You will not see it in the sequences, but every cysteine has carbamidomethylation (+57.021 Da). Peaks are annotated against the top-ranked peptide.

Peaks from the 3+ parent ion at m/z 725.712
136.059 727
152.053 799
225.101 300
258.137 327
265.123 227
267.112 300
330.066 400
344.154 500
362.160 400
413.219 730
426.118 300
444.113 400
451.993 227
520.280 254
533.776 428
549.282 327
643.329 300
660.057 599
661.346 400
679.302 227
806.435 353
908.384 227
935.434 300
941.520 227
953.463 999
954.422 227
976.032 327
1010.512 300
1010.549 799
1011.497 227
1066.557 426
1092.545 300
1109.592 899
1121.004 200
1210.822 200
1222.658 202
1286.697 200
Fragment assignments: 225.101: b2; 344.154: b3-H2O; 362.160: b3; 413.219: y3; 533.776: b9²⁺; 643.329: b6-H2O; 661.346: b6; 935.434: b8-H2O; 953.463: b8; 976.032: y17²⁺; 1010.512: y9; 1066.557: b9; 1109.592: y10; 1222.658: y11
ID: SHHISVYEIVGEQGLLHEK (0.90)
Modifications: none; Calculated monoisotopic mass: 2174.1120 Da; Explained intensity: 45%; Source protein: 6-phosphogluconolactonase (pgl, Q8X926); Organism: Escherichia coli; Order not fixed by the main ion series: S1-H2, I4-V6, Y7-E8, G11-L16, H17-K19

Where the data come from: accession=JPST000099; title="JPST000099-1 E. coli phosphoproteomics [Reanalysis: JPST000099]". The sample originates from Escherichia coli. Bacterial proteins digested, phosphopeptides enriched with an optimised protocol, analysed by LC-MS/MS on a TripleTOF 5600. Recorded for this sample: extract: phosphopeptide enrichment. Digestion of the proteins employed trypsin. MS used: TripleTOF 5600.